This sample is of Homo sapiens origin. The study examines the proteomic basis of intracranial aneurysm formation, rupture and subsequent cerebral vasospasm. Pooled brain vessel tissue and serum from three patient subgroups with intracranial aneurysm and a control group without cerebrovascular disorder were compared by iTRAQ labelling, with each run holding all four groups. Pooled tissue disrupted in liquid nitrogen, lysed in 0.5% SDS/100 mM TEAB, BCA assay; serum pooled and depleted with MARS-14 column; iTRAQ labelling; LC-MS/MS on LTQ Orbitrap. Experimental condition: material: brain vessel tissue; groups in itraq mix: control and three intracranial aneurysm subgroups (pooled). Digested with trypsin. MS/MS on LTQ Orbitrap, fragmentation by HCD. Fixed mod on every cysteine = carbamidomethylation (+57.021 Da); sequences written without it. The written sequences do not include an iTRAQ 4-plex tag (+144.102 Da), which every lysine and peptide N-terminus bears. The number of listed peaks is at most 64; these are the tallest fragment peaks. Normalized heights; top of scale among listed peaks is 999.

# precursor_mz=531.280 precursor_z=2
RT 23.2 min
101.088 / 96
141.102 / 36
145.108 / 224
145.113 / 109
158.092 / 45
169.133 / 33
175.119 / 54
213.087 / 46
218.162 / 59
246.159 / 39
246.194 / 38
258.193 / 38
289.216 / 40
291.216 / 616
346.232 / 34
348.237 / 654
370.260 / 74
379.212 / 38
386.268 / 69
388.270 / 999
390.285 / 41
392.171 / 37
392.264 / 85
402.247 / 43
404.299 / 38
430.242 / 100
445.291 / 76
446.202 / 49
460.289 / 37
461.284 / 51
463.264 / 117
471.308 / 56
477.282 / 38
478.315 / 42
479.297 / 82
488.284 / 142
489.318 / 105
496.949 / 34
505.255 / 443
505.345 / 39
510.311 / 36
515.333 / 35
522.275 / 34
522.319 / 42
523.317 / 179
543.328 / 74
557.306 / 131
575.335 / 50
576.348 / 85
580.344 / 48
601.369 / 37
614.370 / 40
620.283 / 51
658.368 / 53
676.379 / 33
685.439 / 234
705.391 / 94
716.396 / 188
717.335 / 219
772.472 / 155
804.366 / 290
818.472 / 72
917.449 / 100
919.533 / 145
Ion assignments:
- y_1, 175.119
- y_3, 392.171
- y_4, 505.255
- y_5, 620.283
- y_6, 717.335
- y_7, 804.366
- b_1, 258.193
- b_4, 557.306
- y_1-17, 158.092
- parent-18(2+), 522.275
- tag ion, 145.108
Sequence: ISPDLCGR
Posterior probability: 0.99
Alternative assignments: none found
Chemical formula: C41[13C]3H76N13[15N]O14S
Calculated mass: 1060.5457 Da
Matched intensity: 21%
Bonds covered: 6 of 7
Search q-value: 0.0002
From protein: Fibrillin-1 (FBN1, P35555)
Residues: 1076-1083
Species: Homo sapiens
Precursor neutral mass: 1060.545 Da